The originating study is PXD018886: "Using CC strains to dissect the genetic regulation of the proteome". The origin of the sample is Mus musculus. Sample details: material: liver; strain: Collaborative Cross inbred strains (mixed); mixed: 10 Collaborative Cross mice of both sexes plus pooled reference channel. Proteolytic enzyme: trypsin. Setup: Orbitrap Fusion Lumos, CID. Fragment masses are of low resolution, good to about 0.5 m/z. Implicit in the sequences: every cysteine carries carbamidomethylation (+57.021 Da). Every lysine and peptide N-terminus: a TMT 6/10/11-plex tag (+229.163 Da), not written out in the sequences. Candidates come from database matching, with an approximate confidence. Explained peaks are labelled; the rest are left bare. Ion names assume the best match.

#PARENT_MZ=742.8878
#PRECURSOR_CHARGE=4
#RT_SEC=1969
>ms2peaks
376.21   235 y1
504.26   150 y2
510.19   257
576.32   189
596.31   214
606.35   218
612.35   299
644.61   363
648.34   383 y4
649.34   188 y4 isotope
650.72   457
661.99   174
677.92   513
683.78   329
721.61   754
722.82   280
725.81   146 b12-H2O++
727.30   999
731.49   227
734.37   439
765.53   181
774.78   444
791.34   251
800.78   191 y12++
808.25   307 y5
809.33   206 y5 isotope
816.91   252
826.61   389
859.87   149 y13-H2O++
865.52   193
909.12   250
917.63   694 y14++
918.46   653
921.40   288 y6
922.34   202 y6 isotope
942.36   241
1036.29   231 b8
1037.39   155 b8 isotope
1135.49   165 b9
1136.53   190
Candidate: TTPM(ox)DSTGVPHVLEHTVLCGSQK (0.99)
Molecular formula: C121[13C]8H212N32[15N]2O41S2
Theoretical neutral mass: 2967.5200 Da
Bonds covered: 8 of 22
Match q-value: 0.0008
Protein's organism: Mus musculus